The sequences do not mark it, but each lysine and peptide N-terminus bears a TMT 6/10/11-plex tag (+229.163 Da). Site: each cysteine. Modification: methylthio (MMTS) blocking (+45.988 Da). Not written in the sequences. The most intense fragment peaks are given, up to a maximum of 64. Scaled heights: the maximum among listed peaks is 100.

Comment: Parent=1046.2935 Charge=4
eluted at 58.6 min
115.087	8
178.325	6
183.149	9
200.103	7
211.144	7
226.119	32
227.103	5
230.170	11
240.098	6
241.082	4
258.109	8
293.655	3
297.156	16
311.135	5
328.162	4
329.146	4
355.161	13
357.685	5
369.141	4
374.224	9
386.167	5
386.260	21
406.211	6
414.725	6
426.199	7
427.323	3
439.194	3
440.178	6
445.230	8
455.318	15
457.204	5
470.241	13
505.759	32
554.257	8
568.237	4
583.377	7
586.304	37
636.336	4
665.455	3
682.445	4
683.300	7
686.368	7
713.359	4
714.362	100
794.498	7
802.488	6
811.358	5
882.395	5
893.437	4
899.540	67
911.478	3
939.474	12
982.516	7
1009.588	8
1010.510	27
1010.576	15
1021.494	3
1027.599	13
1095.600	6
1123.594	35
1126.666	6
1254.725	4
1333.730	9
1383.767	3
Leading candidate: GSPDQPQALPLPEQAQEQAQEQAQEQVQPKPLES
Posterior probability: 90%
Other possibilities: none found
Elemental formula: C174[13C]8H291N47[15N]2O63 | Theoretical neutral mass: 4181.1282 Da | Species: Mus musculus | Residues whose order the peaks leave open: G1-S2, P3-D4, P6-Q7, P10-L11, P12-Q24, P31-S34
What each peak is:
183.149 internal-LP-28
200.103 internal-QA
211.144 internal-LP
226.119 internal-QP
227.103 internal-PE
230.170 cleaved tag
240.098 internal-EQ-18
258.109 internal-EQ
297.156 internal-PQA
311.135 internal-EQA-18
328.162 internal-QAQ
329.146 internal-EQA
355.161 internal-PEQ
374.224 b2
386.167 internal-QEQ
426.199 internal-PEQA
427.323 internal-PK-28
445.230 y4
455.318 internal-PK
457.204 internal-EQAQ
554.257 internal-PEQAQ
583.377 internal-QPK
586.304 b4
636.336 internal-PLPEQA
665.455 internal-PKPL
682.445 internal-VQPK
683.300 internal-PEQAQE
686.368 a5
714.362 b5
794.498 internal-PKPLE
802.488 y5
899.540 y6
911.478 y14-18(2+)
939.474 b7
982.516 a8
1009.588 y7-18
1010.510 b8
1010.576 y7-17
1027.599 y7
1095.600 a9
1123.594 b9
1126.666 y8
1254.725 y9
1333.730 b11
1383.767 y10

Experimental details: Species sampled: Mus musculus. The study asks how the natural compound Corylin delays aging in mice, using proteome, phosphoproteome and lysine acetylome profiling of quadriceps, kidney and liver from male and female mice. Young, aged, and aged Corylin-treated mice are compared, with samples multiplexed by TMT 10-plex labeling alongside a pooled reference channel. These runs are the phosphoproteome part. Sample details: strain: C57BL/6J; material: quadriceps muscle; extract: TiO2 phosphopeptide enrichment (acetyl-lysine flow-through); sex: male; mixed groups: young, aged, aged + Corylin, pooled reference. Protease used: trypsin. Tandem mass spectra were obtained on Orbitrap Fusion Lumos.